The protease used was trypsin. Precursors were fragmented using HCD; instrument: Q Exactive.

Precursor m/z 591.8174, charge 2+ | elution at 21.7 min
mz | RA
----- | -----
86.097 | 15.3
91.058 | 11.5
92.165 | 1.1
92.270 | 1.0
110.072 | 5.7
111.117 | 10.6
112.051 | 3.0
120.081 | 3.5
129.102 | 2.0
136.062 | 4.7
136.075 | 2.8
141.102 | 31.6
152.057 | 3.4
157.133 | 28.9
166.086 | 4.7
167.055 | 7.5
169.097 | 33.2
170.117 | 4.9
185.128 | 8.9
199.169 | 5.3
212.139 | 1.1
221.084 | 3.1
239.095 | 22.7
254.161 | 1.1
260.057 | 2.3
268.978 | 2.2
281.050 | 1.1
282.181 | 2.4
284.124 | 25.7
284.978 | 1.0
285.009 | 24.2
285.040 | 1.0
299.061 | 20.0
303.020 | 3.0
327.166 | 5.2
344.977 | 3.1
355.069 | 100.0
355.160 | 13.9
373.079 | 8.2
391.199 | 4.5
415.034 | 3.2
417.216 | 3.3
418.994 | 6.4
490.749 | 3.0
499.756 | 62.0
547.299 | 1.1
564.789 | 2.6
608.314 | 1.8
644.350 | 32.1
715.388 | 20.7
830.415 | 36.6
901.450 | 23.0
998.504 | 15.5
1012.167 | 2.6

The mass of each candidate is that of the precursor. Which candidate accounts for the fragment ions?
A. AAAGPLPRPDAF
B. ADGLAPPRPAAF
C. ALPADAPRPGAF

C: ALPADAPRPGAF. The counts of b and y ions that match are 1 for A, 1 for B and 11 for C.

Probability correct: 0.99
Interpreted peaks: 86.097 is immonium L/I; 120.081 is immonium F; 141.102 is int(PA-CO); 157.133 is a2; 166.086 is y1; 169.097 is int(PA); 185.128 is b2; 254.161 is int(PR); 282.181 is b3; 284.124 is int(PAD); 355.160 is int(PADA); 391.199 is y4; 490.749 is y10-H2O++; 499.756 is y10++; 547.299 is y5; 608.314 is int(PADAPR); 644.350 is y6; 715.388 is y7; 830.415 is y8; 901.450 is y9; 998.504 is y10